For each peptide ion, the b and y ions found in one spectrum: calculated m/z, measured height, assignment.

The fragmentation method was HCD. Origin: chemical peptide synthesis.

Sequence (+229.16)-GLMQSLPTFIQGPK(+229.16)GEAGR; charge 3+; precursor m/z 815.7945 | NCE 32
ion at 175.119, 27 y1
ion at 287.192, 18 b1
ion at 303.178, 45 y3
ion at 400.276, 27 b2
ion at 472.280, 9 y7^2
ion at 500.790, 36 y8^2
ion at 531.316, 18 b3
ion at 564.820, 18 y9^2
ion at 621.362, 18 y10^2
ion at 659.375, 27 b4
ion at 746.407, 55 b5
ion at 793.946, 91 y13^2
ion at 850.488, 18 y14^2
ion at 859.491, 100 b6
ion at 894.004, 18 y15^2
ion at 943.552, 9 y7
ion at 958.034, 18 y16^2
ion at 1000.574, 36 y8
ion at 1023.554, 18 y17^2
ion at 1057.591, 9 b8
ion at 1072.103, 27 b16^2
ion at 1128.632, 18 y9
ion at 1136.132, 9 b18^2
ion at 1204.660, 9 b9
ion at 1586.885, 9 y13

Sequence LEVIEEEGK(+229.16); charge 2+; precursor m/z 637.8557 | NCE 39
ion at 243.134, 100 b2
ion at 342.202, 24 b3
ion at 376.276, 19 y1
ion at 433.297, 43 y2
ion at 562.340, 29 y3
ion at 584.329, 2 b5
ion at 691.382, 28 y4
ion at 820.425, 34 y5
ion at 933.509, 13 y6
ion at 1032.578, 3 y7

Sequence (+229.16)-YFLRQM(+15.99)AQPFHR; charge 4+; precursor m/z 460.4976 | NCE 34
ion at 156.593, 4 y2^2
ion at 175.119, 30 y1
ion at 278.653, 21 y4^2
ion at 312.178, 39 y2
ion at 393.234, 9 b1
ion at 405.247, 24 b4^2
ion at 459.246, 36 y3
ion at 469.276, 87 b5^2
ion at 540.302, 12 b2
ion at 542.794, 48 b6^2
ion at 556.299, 100 y4
ion at 578.313, 33 b7^2
ion at 642.342, 20 b8^2
ion at 653.386, 2 b3
ion at 684.358, 2 y5
ion at 723.875, 2 y11^2

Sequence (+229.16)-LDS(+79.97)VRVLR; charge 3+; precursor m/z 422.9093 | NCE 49
ion at 175.119, 100 y1
ion at 288.203, 30 y2
ion at 321.724, 8 y5^2
ion at 343.254, 29 b1
ion at 387.271, 34 y3
ion at 458.281, 41 b2

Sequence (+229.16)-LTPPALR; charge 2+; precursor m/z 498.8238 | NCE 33
ion at 175.119, 100 y1
ion at 288.203, 3 y2
ion at 343.254, 49 b1
ion at 444.302, 64 b2
ion at 456.293, 5 y4
ion at 541.355, 3 b3
ion at 553.346, 46 y5
ion at 654.393, 35 y6
ion at 709.445, 48 b5
ion at 822.529, 20 b6

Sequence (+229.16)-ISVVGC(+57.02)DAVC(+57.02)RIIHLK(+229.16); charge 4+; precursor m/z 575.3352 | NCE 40
ion at 313.713, 10 y3^2
ion at 343.254, 22 b1
ion at 376.276, 97 y1
ion at 430.286, 68 b2
ion at 446.946, 3 y9^3
ion at 489.360, 93 y2
ion at 504.848, 8 y6^2
ion at 529.355, 100 b3
ion at 584.863, 16 y7^2
ion at 626.419, 29 y3
ion at 628.423, 34 b4
ion at 634.397, 22 y8^2
ion at 669.916, 35 y9^2
ion at 685.445, 26 b5
ion at 723.873, 22 b11^2
ion at 727.429, 29 y10^2
ion at 739.503, 7 y4
ion at 807.445, 8 y11^2
ion at 835.955, 29 y12^2
ion at 836.957, 24 b13^2
ion at 845.475, 3 b6
ion at 852.587, 4 y5
ion at 960.502, 13 b7
ion at 978.540, 4 y15^2
ion at 1031.539, 3 b8

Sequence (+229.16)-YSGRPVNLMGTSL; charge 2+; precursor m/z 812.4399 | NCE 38
ion at 132.102, 22 y1
ion at 219.134, 81 y2
ion at 320.182, 12 y3
ion at 393.234, 58 b1
ion at 480.266, 33 b2
ion at 502.280, 100 b7^2
ion at 537.287, 14 b3
ion at 558.822, 81 b8^2
ion at 624.342, 100 b9^2
ion at 652.853, 94 b10^2
ion at 693.388, 29 b4
ion at 703.377, 77 b11^2
ion at 746.893, 72 b12^2
ion at 790.441, 35 b5
ion at 889.509, 14 b6
ion at 931.492, 13 y9
ion at 1003.552, 30 b7
ion at 1116.636, 14 b8
ion at 1144.614, 17 y11
ion at 1231.646, 59 y12
ion at 1247.677, 19 b9
ion at 1304.698, 23 b10

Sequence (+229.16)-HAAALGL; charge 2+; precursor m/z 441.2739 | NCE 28
ion at 132.102, 13 y1
ion at 189.123, 35 y2
ion at 290.674, 62 b4^2
ion at 302.207, 7 y3
ion at 347.216, 9 b5^2
ion at 367.229, 6 b1
ion at 375.727, 17 b6^2
ion at 438.266, 8 b2
ion at 509.303, 19 b3
ion at 580.340, 100 b4
ion at 693.424, 31 b5
ion at 750.446, 16 b6

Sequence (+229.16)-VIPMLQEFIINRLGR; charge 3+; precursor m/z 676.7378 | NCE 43
ion at 173.116, 2 y3^2
ion at 175.119, 31 y1
ion at 232.140, 6 y2
ion at 251.166, 2 y4^2
ion at 308.188, 2 y5^2
ion at 329.239, 73 b1
ion at 345.224, 10 y3
ion at 364.730, 1 y6^2
ion at 421.272, 2 y7^2
ion at 442.323, 100 b2
ion at 494.806, 10 y8^2
ion at 539.375, 6 b3
ion at 559.327, 2 y9^2
ion at 615.369, 3 y5
ion at 623.357, 1 y10^2
ion at 670.416, 51 b4
ion at 679.899, 4 y11^2
ion at 728.453, 3 y6
ion at 745.419, 2 y12^2
ion at 783.500, 17 b5
ion at 793.945, 21 y13^2
ion at 850.487, 6 y14^2
ion at 911.559, 4 b6
ion at 988.605, 2 y8
ion at 1040.601, 4 b7
ion at 1117.648, 1 y9
ion at 1527.881, 1 b11

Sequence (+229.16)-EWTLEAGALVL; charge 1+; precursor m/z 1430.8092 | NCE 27
ion at 359.213, 10 b1
ion at 545.292, 9 b2
ion at 646.340, 18 b3
ion at 759.424, 26 b4
ion at 785.477, 2 y8
ion at 888.466, 55 b5
ion at 959.504, 54 b6
ion at 1016.525, 27 b7
ion at 1087.562, 76 b8
ion at 1200.646, 93 b9
ion at 1299.715, 100 b10